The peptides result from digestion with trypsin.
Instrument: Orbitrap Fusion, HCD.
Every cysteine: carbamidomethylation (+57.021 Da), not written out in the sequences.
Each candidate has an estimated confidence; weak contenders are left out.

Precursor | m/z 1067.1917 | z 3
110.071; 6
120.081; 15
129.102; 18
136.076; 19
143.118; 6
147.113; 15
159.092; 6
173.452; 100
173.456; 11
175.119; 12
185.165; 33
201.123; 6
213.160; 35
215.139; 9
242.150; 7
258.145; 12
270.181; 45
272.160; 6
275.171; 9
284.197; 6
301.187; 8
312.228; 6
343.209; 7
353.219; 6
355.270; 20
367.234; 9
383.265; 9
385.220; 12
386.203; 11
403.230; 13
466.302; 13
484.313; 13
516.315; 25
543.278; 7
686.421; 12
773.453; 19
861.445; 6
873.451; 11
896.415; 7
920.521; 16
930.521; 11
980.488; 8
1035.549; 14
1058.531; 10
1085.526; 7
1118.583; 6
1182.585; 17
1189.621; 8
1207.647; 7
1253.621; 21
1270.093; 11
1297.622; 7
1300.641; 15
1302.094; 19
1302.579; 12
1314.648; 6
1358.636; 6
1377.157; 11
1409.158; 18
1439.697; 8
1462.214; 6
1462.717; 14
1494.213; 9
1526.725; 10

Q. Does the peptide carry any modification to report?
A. Yes, it carries oxidation on M14 and oxidation on M20.

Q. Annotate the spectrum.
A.
m/z 147.113: y1 +K
m/z 275.171: y2 +Q
m/z 403.230: y3 +Q
m/z 516.315: y4 +I
m/z 686.421: y6 +GI
m/z 773.453: y7 +S
m/z 920.521: y8 +F
m/z 1035.549: y9 +D
m/z 1182.585: y10 +M(ox)
m/z 1253.621: y11 +A
m/z 1439.697: y12 +W
m/z 1526.725: y13 +S
m/z 1302.094: y23^2
m/z 1358.636: y24^2 +L
m/z 1409.158: y25^2 +T
m/z 1494.213: y27^2 +GI
m/z 213.160: b2 +VL
m/z 270.181: b3 +G
m/z 383.265: b4 +I
m/z 484.313: b5 +T
m/z 129.102: y1-H2O
m/z 258.145: y2-NH3
m/z 385.220: y3-H2O
m/z 386.203: y3-NH3
m/z 1118.583: y10-CH4SO
m/z 1189.621: y11-CH4SO
m/z 1270.093: y23-CH4SO^2
m/z 1377.157: y25-CH4SO^2
m/z 1462.214: y27-CH4SO^2
m/z 466.302: b5-H2O
m/z 185.165: a2
m/z 355.270: a4
m/z 201.123: internal-LS
m/z 215.139: internal-IT
m/z 242.150: internal-IQ
m/z 272.160: internal-GIT
m/z 284.197: internal-LGI
m/z 120.081: imm F
m/z 159.092: imm W
m/z 1462.717: y27-CH4SO^2 iso1

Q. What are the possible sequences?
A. VLGITLSEEEKAQM(ox)GASWAM(ox)DFSGIIQQK
Confidence: 99%

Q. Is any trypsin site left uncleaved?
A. 1 missed, following K11.